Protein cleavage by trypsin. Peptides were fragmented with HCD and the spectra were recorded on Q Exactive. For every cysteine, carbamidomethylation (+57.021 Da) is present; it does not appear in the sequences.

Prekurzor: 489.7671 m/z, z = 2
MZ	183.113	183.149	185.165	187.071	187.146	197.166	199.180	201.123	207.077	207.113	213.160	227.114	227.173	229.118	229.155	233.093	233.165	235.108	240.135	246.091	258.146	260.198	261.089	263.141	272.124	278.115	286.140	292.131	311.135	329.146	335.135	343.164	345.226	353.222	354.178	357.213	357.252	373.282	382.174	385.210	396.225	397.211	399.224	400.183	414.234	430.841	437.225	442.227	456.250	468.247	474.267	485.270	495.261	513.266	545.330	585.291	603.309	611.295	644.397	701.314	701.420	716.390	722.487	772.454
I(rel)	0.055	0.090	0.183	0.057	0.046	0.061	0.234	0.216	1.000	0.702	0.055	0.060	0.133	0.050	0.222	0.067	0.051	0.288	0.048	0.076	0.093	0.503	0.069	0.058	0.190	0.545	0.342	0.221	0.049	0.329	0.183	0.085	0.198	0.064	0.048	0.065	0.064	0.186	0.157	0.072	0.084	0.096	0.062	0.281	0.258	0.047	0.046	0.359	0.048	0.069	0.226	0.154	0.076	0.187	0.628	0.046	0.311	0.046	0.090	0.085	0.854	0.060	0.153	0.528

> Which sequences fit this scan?
[Carbamyl]-YAGVGDIIK
Match confidence: very likely

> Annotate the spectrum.
mz,ion
207.077,b1
260.198,y2
272.124,internal VGD
278.115,b2
286.140,internal GDI
329.146,internal GVGD
335.135,b3
373.282,y3
385.210,internal VGDI
399.224,internal GDII
545.330,y5
644.397,y6
701.420,y7
772.454,y8

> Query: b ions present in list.
b1, b2 and b3.

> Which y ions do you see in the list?
y2, y3, y5, y6, y7 and y8.

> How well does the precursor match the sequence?
The expected m/z is 489.7664, making the error +1.5 ppm.